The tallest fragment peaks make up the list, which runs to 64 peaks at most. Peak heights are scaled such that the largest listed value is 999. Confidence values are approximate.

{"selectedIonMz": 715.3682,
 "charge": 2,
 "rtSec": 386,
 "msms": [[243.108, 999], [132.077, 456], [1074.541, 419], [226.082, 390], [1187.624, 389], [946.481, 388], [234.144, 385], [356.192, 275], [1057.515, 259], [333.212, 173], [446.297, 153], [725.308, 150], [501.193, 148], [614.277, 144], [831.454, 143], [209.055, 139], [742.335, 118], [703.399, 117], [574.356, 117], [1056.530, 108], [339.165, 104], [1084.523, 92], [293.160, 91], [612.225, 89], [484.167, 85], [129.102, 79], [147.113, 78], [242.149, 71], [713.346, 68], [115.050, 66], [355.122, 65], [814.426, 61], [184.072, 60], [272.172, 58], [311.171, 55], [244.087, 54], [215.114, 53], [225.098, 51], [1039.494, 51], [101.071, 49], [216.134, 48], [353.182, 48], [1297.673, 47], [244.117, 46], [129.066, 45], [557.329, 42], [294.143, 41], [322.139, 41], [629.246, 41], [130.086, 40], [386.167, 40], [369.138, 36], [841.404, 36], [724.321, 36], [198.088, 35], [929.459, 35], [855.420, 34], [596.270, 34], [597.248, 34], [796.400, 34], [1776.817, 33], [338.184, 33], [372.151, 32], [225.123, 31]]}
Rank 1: NQIQDQEQLVSK
Match confidence: 99%
Mods: none
Calculated monoisotopic mass: 1428.7209 Da
Cleavages seen: 10 of 11
Observed mass: 1428.722 Da
Explained peaks: 147.113 [y1], 234.144 [y2], 333.212 [y3], 446.297 [y4], 574.356 [y5], 703.399 [y6], 831.454 [y7], 946.481 [y8], 1074.541 [y9], 1187.624 [y10], 243.108 [b2], 356.192 [b3], 129.102 [y1-18], 130.086 [y1-17], 216.134 [y2-18], 557.329 [y5-17], 814.426 [y7-17], 929.459 [y8-17], 1056.530 [y9-18], 1057.515 [y9-17], 1297.673 [y11-18], 225.098 [b2-18], 226.082 [b2-17], 338.184 [b3-18], 339.165 [b3-17], 215.114 [a2], 242.149 [internal QI], 372.151 [internal QDQ], 386.167 [internal QEQ], 501.193 [internal QDQE], 101.071 [immonium Q]

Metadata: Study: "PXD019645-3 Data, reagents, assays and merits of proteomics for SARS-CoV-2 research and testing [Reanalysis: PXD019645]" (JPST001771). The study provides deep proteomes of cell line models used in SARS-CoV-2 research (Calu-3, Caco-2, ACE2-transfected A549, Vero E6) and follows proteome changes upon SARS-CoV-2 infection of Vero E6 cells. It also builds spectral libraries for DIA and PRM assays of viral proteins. Conditions of this sample: material: cells. Proteins were proteolysed with trypsin. Measured on Orbitrap Fusion Lumos.